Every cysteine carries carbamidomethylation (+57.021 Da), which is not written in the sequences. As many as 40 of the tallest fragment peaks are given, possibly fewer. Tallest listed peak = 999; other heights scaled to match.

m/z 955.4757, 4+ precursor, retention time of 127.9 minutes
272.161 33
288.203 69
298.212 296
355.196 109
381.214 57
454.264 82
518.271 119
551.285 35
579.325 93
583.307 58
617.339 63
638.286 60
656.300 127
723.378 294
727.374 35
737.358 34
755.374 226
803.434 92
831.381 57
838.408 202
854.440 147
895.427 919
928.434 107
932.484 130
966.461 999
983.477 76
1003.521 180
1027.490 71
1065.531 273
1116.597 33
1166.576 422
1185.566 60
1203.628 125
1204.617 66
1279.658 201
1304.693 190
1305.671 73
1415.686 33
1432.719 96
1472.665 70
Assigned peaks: 381.214 -> y3+ +YAK; 518.271 -> y4+ +H; 617.339 -> y5+ +V; 803.434 -> y7+ +SV; 932.484 -> y8+ +E; 1003.521 -> y9+ +A; 1116.597 -> y10+ +L; 1203.628 -> y11+ +S; 1304.693 -> y12+ +T; 1432.719 -> y13+ +Q; 1027.490 -> y27+++; 298.212 -> b3+ +LIA; 1185.566 -> b21-NH3++; 272.161 -> internal AVT
Potential peptides:
1) LIAVTQLTSTSEEQMHDFQNIQTSLAESVVHYAK (probable, 90%)
Mods: none | Molecular formula: C166H264N44O57S | Calculated mass: 3817.8833 Da | Precursor mass error: -2.5 ppm | Share of listed intensity explained: 24% | Bonds covered: 12 of 33 | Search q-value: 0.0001 | Neutral mass: 3817.874 Da | Residues whose order the peaks leave open: L1-A3, V4-L7, T8-I21, S28-V29, Y32-K34

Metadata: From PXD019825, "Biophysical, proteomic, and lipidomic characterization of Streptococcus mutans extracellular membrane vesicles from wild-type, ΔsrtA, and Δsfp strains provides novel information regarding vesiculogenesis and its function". This one is from Streptococcus mutans serotype C. Recorded for this sample: material: cytoplasmic membrane; medium: Terleckyj defined medium; genotype: sfp deletion. Proteolysis was carried out with trypsin. MS used: Q Exactive HF.